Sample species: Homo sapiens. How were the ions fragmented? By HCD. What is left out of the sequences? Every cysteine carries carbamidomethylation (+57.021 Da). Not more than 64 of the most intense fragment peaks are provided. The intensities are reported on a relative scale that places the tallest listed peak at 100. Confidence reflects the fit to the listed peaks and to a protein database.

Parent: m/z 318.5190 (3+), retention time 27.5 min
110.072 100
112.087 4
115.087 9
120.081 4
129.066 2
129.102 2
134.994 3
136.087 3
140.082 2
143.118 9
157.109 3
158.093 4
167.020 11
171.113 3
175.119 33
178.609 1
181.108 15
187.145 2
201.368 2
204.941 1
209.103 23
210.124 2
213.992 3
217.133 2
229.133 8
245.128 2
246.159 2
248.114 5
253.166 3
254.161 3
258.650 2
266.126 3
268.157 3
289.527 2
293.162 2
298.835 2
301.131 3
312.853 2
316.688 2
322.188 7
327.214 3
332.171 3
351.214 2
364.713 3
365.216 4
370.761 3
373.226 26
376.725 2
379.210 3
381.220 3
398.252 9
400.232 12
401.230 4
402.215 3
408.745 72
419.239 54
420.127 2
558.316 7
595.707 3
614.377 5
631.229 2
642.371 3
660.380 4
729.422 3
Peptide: HAGLRPFR 99%
PTMs: none; Calculated monoisotopic mass: 952.5355 Da; Precursor mass error: -0.4 ppm; Explained intensity: 81%; Backbone bonds with an ion: 7 of 7; Source protein: Zinc finger protein 524 (ZNF524, Q96C55)
Ions assigned:
* 110.072 = imm(H)
* 408.745 = y7++
* 419.239 = y3+
* 175.119 = y1+
* 373.226 = y6++
* 209.103 = b2+
* 181.108 = a2+
* 400.232 = y7-NH3++
* 143.118 = GL-CO internal
* 398.252 = AGLR internal
* 558.316 = y4-NH3+
* 322.188 = y2+
* 248.114 = b3-H2O+
* 158.093 = y1-NH3+
* 401.230 = y3-H2O+
* 112.087 = imm(R-NH3)
* 120.081 = imm(F)
* 364.713 = y6-NH3++
* 171.113 = GL internal
* 327.214 = GLR internal
* 402.215 = y3-NH3+
* 266.126 = b3+
* 268.157 = b5++
* 379.210 = b4+
* 157.109 = y1-H2O+
* 254.161 = RP internal
* 351.214 = a4+
* 210.124 = y3++
* 245.128 = PF internal
* 217.133 = PF-CO internal
* 316.688 = b6++
* 129.066 = AG internal